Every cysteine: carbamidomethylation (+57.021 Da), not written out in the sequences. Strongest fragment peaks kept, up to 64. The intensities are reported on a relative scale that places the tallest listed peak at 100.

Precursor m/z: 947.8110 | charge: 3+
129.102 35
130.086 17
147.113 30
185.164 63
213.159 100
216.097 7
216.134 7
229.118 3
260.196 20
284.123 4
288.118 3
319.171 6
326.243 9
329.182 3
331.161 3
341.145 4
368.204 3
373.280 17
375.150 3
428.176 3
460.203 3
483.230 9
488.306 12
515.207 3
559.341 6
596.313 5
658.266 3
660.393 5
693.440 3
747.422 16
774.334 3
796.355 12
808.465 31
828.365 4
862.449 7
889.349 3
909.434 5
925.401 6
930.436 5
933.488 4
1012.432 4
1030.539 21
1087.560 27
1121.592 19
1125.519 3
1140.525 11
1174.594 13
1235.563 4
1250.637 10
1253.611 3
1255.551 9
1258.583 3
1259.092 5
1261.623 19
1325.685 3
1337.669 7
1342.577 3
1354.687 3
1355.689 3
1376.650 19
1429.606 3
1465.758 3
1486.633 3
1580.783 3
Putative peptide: LVIPNRDPTDESKDSSGPAN(deam)STADLLK
Match probability: 0.99
Modified residues: deamidation on N20; Molecular formula: C119H197N33O47; Protein match: Tensin-1 (TNS1, Q9HBL0); Protein positions: 1672-1698; Species: Homo sapiens; Measured neutral mass: 2840.411 Da; Stretches of unproven order: L1-V2, P4-R6, P8-D10
Peak identities: 213.159 -> b2, 185.164 -> a2, 129.102 -> y1-H2O, 808.465 -> b7, 147.113 -> y1, 1087.560 -> y11, 1030.539 -> y10, 260.196 -> y2, 1376.650 -> y14, 1261.623 -> y13, 1121.592 -> b10, 130.086 -> y1-NH3, 373.280 -> y3, 747.422 -> y7, 1174.594 -> y12, 488.306 -> y4, 1250.637 -> b11, 483.230 -> int(PNRD), 326.243 -> b3, 1337.669 -> b12, 862.449 -> y8, 216.134 -> int(SK), 559.341 -> y5, 660.393 -> y6, 1259.092 -> y24^2+ M+1, 284.123 -> int(PAN(deam)), 341.145 -> int(GPAN(deam)), 933.488 -> y9, 693.440 -> b6, 331.161 -> int(SKD), 1580.783 -> b14, 1465.758 -> b13, 229.118 -> int(DL), 460.203 -> int(DESK), 1258.583 -> y24^2+, 375.150 -> int(AN(deam)ST), 368.204 -> int(PNR), 288.118 -> int(TAD)

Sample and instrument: The sample derives from Homo sapiens. Experimental condition: clinical group: histologically normal; time: adult; material: rectum; extract: basic reversed-phase peptide fractionation; method: basic reversed-phase fractionation, LTQ Orbitrap Elite; fraction: 09. Enzymatic digestion was performed using trypsin. Note that fragmentation was by HCD.